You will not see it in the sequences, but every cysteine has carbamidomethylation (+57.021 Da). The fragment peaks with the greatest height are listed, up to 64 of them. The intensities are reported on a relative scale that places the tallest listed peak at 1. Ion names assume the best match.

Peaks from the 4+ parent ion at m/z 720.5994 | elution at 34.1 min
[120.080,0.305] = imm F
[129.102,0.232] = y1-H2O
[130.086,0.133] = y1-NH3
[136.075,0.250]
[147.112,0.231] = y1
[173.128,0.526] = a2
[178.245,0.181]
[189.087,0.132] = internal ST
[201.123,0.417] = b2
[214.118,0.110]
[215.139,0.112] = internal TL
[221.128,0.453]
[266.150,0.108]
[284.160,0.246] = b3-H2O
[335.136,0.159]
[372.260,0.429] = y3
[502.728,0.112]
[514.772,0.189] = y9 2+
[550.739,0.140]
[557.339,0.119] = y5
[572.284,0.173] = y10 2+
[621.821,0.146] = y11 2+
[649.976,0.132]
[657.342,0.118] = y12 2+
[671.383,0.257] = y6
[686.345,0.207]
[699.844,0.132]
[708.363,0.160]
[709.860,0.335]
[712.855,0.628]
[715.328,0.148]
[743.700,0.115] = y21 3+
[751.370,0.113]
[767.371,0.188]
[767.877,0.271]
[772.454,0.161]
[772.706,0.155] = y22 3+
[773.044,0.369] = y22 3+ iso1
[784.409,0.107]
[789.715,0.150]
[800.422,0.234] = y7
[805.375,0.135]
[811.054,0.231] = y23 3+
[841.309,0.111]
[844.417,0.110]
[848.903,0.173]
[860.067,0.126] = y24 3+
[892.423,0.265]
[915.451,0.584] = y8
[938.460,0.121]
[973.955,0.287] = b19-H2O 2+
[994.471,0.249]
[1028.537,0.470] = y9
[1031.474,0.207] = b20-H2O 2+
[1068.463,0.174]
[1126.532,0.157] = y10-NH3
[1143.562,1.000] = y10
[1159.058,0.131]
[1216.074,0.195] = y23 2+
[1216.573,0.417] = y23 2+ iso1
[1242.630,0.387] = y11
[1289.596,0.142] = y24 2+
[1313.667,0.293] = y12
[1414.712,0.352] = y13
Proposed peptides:
1) ISTFDSGSTHAM[+15.9949]TLTAVDLDENGQPKK (99%)
Modified residues: oxidation on M12
Calculated monoisotopic mass: 2878.3655 Da
Backbone bonds with an ion: 16 of 26
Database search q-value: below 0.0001
Residues whose order the peaks leave open: I1-S2, G7-L14, G23-Q24, P25-K26

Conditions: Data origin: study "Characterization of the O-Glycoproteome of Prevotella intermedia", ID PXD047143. The sample was prepared from Prevotella intermedia ATCC 25611 = DSM 20706. Sample details: strain: ATCC 25611. Proteolysis was carried out with trypsin. Analysis was carried out on Orbitrap Fusion Lumos.